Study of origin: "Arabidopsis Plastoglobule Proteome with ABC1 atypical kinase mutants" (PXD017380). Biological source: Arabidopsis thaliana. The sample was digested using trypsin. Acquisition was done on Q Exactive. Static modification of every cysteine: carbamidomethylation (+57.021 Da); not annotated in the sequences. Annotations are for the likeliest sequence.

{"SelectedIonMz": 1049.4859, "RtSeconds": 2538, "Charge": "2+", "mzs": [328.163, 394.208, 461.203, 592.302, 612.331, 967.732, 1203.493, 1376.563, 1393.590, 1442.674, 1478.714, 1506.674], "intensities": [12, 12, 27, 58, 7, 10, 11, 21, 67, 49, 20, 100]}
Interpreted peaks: 461.203 -> PTFD internal; 592.302 -> y5; 1376.563 -> b12-NH3; 1393.590 -> b12; 1442.674 -> b13-CH4SO; 1506.674 -> b13
Interpretation: M[+15.9949]LYQASHGWSSEIPTFDL
Confidence: weak, 60%
Other contenders: none in contention
Neutral mass: 2096.957 Da